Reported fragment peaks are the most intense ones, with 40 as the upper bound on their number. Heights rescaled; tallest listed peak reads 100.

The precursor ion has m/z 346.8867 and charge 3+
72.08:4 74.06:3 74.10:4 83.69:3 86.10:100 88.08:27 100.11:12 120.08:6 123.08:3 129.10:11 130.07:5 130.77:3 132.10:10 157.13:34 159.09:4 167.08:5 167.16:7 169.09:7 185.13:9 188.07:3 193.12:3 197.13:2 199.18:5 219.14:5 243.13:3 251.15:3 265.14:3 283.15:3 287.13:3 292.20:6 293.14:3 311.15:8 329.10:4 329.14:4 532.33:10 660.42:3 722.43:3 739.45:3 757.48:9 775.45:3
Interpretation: ALPPKPRFL, very strong
Formula: C51H83N13O10
Precursor error: -0.3 ppm
Bonds covered: 5 of 8
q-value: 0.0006
Source protein: Zinc finger protein 217 (ZNF217, O75362)
Protein positions: 965-973
Taxon: Homo sapiens
Order not fixed by the main ion series: A1-L2, P6-F8
Fragment annotation:
72.08 4 unknown
74.06 3 unknown
74.10 4 unknown
83.69 3 unknown
86.10 100 imm L/I
88.08 27 unknown
100.11 12 unknown
120.08 6 imm F
123.08 3 unknown
129.10 11 unknown
130.07 5 unknown
130.77 3 unknown
132.10 10 y1
157.13 34 a2
159.09 4 unknown
167.08 5 unknown
167.16 7 unknown
169.09 7 unknown
185.13 9 b2
188.07 3 unknown
193.12 3 unknown
197.13 2 unknown
199.18 5 unknown
219.14 5 unknown
243.13 3 unknown
251.15 3 unknown
265.14 3 unknown
283.15 3 unknown
287.13 3 unknown
292.20 6 unknown
293.14 3 unknown
311.15 8 unknown
329.10 4 unknown
329.14 4 unknown
532.33 10 y4
660.42 3 y5
722.43 3 unknown
739.45 3 unknown
757.48 9 y6
775.45 3 unknown

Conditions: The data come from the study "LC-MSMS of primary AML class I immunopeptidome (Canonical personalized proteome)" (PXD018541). Organism(s): Homo sapiens. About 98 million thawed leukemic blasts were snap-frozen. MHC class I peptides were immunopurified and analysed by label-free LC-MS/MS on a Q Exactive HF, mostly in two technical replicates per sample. Recorded for this sample: material: leukemic blasts; clinical group: acute myeloid leukemia; extract: MHC class I peptides. Data were acquired on peptides that had not been treated with a protease. Tandem mass spectra were obtained on Q Exactive HF.